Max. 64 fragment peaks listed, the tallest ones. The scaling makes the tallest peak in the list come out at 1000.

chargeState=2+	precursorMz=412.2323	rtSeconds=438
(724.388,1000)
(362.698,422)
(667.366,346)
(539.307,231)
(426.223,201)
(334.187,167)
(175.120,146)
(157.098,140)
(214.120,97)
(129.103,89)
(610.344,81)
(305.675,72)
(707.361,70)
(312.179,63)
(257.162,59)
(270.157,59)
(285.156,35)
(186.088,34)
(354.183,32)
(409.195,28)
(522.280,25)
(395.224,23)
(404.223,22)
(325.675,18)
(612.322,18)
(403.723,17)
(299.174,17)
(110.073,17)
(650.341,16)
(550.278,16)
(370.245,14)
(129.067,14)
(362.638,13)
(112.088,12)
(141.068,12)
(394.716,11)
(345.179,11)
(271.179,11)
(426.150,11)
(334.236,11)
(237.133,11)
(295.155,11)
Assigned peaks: {"y1 +R": 175.120, "y2 +H": 312.179, "y3 +N": 426.223, "y4 +L": 539.307, "y4++": 270.157, "y5 +A": 610.344, "y5++": 305.675, "y6 +G": 667.366, "y6++": 334.187, "y7 +G": 724.388, "y7++": 362.698, "b2 +VG": 157.098, "b3 +G": 214.120, "b4 +A": 285.156, "y2-NH3": 295.155, "y3-NH3": 409.195, "y4-NH3": 522.280, "y6-NH3": 650.341, "y6-NH3++": 325.675, "y7-NH3": 707.361, "y7-NH3++": 354.183, "a2": 129.103, "a4": 257.162, "prec-NH3++": 403.723, "int GA": 129.067, "int GGA": 186.088, "int ALN": 299.174, "imm H": 110.073, "imm R-NH3": 112.088}
Rank 1: VGGALNHR
Confidence: 99%
Could also be: none found
Elemental formula: C34H58N14O10; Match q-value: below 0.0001; From protein: Probable nicotinate-nucleotide pyrophosphorylase [carboxylating] (SAMN02745219_01076, A0A1M6E041); Observed mass: 822.450 Da

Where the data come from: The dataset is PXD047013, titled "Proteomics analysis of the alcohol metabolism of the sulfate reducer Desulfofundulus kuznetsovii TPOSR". Organism of origin: Desulfofundulus sp. TPOSR. Experimental condition: strain: TPOSR (DSM 110707); genome: GCF_011393055.1; material: cells; treatment: lactate (20 mM) as electron donor; time: mid-exponential phase. The digest was prepared with trypsin. Instrument and fragmentation method: Orbitrap Exploris 480, HCD.